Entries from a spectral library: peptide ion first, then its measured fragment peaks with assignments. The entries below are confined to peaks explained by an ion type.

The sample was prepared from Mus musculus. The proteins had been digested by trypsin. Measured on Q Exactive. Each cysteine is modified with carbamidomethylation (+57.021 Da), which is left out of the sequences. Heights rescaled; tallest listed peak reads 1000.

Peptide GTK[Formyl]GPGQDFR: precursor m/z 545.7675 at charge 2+
> (131.082,130) <a2>
> (141.065,438) <b2-H2O>
> (158.092,330) <y1-NH3>
> (159.077,74) <b2>
> (175.119,231) <y1>
> (214.119,115) <int. K[Formyl]G>
> (297.155,327) <b3-H2O>
> (315.167,81) <b3>
> (322.186,919) <y2>
> (360.177,213) <y6++>
> (372.185,145) <b4>
> (398.166,100) <int. PGQD>
> (469.235,105) <b5>
> (565.270,73) <y4>
> (622.292,219) <y5>
> (719.344,777) <y6>
> (776.366,1000) <y7>
> (932.456,129) <y8>
Estimated confidence: strong, 90%

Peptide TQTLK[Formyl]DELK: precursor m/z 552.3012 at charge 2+
> (84.044,404) <Imm-E-H2O>
> (84.080,521) <Imm-K-NH3>
> (86.096,700) <Imm-L/I>
> (101.070,150) <Imm-Q>
> (102.055,203) <Imm-E>
> (129.102,580) <y1-H2O>
> (130.086,273) <y1-NH3>
> (147.112,528) <y1>
> (202.118,170) <a2>
> (213.085,154) <b2-NH3>
> (230.112,1000) <b2>
> (260.195,326) <y2>
> (272.122,186) <int. K[Formyl]D>
> (313.148,118) <b3-H2O>
> (371.227,123) <y3-H2O>
> (389.236,246) <y3>
> (401.165,151) <int. K[Formyl]DE>
> (486.254,171) <y4-H2O>
> (492.771,181) <y8-H2O++>
> (504.260,428) <y4>
> (514.247,150) <int. LK[Formyl]DE>
> (660.353,661) <y5>
> (773.432,427) <y6>
> (874.483,905) <y7>
Estimated confidence: strong, 90%